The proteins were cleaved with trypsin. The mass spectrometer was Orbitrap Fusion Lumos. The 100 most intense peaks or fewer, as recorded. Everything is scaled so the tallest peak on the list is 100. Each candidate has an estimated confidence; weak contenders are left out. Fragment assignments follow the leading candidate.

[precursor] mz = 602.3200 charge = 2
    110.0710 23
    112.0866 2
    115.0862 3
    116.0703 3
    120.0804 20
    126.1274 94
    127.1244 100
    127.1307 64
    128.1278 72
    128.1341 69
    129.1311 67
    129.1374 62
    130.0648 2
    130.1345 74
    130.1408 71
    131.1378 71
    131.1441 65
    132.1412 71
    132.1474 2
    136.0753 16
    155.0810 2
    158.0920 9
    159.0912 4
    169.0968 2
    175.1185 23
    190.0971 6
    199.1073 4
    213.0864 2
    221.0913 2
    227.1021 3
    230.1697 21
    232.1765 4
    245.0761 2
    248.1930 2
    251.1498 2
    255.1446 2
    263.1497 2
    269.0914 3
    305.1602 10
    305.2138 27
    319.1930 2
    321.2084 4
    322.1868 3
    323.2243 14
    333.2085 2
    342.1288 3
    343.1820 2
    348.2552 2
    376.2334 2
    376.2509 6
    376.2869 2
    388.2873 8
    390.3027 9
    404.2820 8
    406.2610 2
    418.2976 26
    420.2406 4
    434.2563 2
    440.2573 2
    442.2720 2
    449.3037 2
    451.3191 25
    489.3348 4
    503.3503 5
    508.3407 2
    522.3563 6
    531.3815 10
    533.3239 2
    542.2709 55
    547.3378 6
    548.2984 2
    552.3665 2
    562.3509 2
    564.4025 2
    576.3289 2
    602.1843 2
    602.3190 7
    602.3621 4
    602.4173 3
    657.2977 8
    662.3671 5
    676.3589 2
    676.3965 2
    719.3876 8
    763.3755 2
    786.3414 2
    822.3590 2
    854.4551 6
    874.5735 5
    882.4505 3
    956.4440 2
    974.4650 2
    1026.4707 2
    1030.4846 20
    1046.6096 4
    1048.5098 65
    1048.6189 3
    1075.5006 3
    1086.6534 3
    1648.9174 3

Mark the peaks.
y1 at 175.12; y2 at 322.19; y4 at 542.27; y5 at 657.30; y6 at 786.34; b1 at 418.30; b2 at 547.34; b3 at 662.37; b4 at 719.39; b5 at 882.45; y1-NH3 at 158.09; y2-NH3 at 305.16; a1 at 390.30; a5 at 854.46; parent^2 at 602.32; imm(R-NH3) at 112.09; imm(F) at 120.08; imm(Y) at 136.08; tag ion at 305.21; reporter ion at 126.13; reporter ion at 127.12; reporter ion at 127.13; reporter ion at 128.13; reporter ion at 128.13; reporter ion at 129.13; reporter ion at 129.14; reporter ion at 130.13; reporter ion at 130.14; reporter ion at 131.14; reporter ion at 131.14; reporter ion at 132.14; reporter ion at 132.15

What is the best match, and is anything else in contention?
[TMTpro]-LEDGYFR (confident)

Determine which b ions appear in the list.
b1, b2, b3, b4 and b5.

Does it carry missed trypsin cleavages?
Missed cleavages: none.